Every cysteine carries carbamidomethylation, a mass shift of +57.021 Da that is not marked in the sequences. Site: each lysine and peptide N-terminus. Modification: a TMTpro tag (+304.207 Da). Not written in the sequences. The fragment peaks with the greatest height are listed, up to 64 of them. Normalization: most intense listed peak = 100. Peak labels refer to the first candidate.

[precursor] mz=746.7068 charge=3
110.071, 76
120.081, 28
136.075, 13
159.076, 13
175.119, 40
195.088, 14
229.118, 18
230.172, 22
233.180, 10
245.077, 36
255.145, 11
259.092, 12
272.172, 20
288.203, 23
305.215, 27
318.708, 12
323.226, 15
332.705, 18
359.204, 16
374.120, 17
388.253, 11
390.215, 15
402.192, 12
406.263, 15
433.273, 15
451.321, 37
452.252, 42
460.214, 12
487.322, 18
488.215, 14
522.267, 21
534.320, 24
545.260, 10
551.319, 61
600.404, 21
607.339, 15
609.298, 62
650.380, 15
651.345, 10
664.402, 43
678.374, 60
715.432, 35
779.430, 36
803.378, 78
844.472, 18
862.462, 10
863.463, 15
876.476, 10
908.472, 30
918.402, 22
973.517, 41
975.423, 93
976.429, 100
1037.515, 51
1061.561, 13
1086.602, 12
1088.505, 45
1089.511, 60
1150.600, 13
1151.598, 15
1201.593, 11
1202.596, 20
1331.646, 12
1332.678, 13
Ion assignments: 175.12 (y1 +R); 272.17 (y2 +P); 359.20 (y3 +S); 522.27 (y4 +Y); 609.30 (y5 +S); 803.38 (y7 +GH); 402.19 (y7(2+)); 918.40 (y8 +D); 975.42 (y9 +G); 488.22 (y9(2+)); 1088.51 (y10 +L); 1201.59 (y11 +L); 452.25 (b1 +M[Oxidation]); 551.32 (b2 +V); 664.40 (b3 +I); 779.43 (b4 +D); 908.47 (b5 +E); 1037.52 (b6 +E); 1150.60 (b7 +L); 255.15 (y2-NH3); 487.32 (b2-CH4SO); 600.40 (b3-CH4SO); 715.43 (b4-CH4SO); 844.47 (b5-CH4SO); 973.52 (b6-CH4SO); 1086.60 (b7-CH4SO); 195.09 (int. GH); 229.12 (int. ID); 245.08 (int. DE); 259.09 (int. EE); 374.12 (int. DEE); 110.07 (imm(H)); 136.08 (imm(Y)); 305.22 (cleaved tag); 976.43 (y9 isotope); 1089.51 (y10 isotope); 1151.60 (b7 isotope)
Candidate sequences: {"M[Oxidation]VIDEELLGDGHSYSPR": "near certain"}
Chemical formula: C90[13C]7H153N23[15N]2O33S
Monoisotopic mass: 2237.0959 Da
Intensity explained: 73%
Backbone bonds with an ion: 15 of 16
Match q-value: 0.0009
Protein: Proteasome subunit beta type-4 (PSMB4, P28070)
Species: Homo sapiens
Observed mass: 2237.099 Da
Order not fixed by the main ion series: G11-H12

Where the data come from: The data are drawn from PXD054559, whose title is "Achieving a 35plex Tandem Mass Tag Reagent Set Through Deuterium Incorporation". The sample analysed here came from Homo sapiens. Sample details: material: cells. Peptides were generated by digestion with trypsin. The spectra were recorded with HCD fragmentation.